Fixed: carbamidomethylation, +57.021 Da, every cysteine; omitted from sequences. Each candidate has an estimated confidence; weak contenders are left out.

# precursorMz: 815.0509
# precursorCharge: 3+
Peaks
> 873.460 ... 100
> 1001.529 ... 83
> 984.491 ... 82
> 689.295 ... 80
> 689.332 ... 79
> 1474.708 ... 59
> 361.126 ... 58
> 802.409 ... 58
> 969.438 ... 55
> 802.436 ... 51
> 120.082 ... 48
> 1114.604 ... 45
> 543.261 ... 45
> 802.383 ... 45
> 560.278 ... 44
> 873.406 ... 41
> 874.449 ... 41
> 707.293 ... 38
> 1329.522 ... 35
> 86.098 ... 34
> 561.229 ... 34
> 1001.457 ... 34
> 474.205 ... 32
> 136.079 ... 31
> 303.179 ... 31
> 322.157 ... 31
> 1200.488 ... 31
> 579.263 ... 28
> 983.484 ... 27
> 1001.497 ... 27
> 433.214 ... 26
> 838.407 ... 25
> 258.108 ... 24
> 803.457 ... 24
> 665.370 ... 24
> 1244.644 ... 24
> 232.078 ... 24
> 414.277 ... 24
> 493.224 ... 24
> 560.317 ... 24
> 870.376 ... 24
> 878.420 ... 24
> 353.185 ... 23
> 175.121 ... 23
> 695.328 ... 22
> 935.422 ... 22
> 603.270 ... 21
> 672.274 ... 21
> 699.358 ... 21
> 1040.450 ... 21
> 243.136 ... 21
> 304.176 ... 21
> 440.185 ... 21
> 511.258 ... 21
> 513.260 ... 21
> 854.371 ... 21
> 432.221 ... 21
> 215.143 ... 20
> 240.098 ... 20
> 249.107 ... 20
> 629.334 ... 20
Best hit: FQDTSQYVCAELQALEQEQR [99%]
Modified residues: only the fixed ones
Formula: C103H159N29O38S
Monoisotopic mass: 2442.1122 Da
Error: +7.7 ppm
Share of listed intensity explained: 51%
Backbone bonds with an ion: 12 of 19
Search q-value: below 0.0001
Stretches of unproven order: F1-Q6, C9-A10, Q13-A14
Identified fragments: imm(L/I) (86.098); imm(F) (120.082); imm(Y) (136.079); y1 (175.121); CA internal (232.078); EQ-H2O internal (240.098); EL internal (243.136); EQ internal (258.108); y2 (303.179); y3 (432.221); b4-H2O (474.205); y4-NH3 (543.261); y4 (560.278); b5-H2O (561.229); b6-H2O (689.295); y5 (689.332); b6 (707.293); y6 (802.409); b7 (870.376); b8 (969.438); y8-H2O (983.484); y8-NH3 (984.491); y8 (1001.497); y9 (1114.604); b10 (1200.488); b11 (1329.522); y12 (1474.708)

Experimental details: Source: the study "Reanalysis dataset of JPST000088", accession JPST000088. The sample was taken from Homo sapiens. Peptides were generated by digestion with trypsin. Mass spectrometer used: TripleTOF 5600.